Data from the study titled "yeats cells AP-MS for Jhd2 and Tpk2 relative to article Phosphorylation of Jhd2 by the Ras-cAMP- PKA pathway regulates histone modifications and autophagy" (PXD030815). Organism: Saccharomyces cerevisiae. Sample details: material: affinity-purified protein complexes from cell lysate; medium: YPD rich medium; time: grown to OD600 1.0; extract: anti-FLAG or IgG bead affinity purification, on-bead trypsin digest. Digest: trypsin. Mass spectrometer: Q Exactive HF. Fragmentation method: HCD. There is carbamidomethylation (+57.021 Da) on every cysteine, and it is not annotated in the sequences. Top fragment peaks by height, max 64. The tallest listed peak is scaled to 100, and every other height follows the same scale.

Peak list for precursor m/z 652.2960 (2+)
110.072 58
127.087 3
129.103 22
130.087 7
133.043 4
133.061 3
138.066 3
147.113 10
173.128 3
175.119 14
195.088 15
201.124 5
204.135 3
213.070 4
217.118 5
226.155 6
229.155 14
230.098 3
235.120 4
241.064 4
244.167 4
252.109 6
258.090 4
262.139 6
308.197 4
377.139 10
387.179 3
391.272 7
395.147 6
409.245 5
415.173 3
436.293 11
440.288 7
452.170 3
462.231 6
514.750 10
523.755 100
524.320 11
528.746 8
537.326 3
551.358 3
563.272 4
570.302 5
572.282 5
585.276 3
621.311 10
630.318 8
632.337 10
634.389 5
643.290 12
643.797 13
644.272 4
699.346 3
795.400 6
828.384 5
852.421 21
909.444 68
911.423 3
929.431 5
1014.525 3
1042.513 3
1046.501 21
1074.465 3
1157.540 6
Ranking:
  CPHGGYGIGTER (confidence 99%)
Calculated mass: 1302.5775 Da; Explained intensity: 64%; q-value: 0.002; From protein: Asparagine--tRNA ligase, cytoplasmic (DED81, P38707); Observed mass: 1302.577 Da; Peptide ends: one end was not made by the enzyme; Order taken from the database: G7-I8, G9-E11
Fragment matches: 110.072 imm. H, 133.043 a1, 175.119 y1, 195.088 int(HG), 230.098 a2, 235.120 int(PH), 252.109 int(HGG), 258.090 b2, 377.139 b3-18, 395.147 b3, 415.173 int(HGGY), 452.170 b4, 462.231 y4, 514.750 y10-18(2+), 523.755 y10(2+), 563.272 y11-18(2+), 572.282 y11(2+), 632.337 y6, 643.290 precursor-18(2+), 643.797 precursor-18(2+) iso1, 795.400 y7, 852.421 y8, 909.444 y9, 1046.501 y10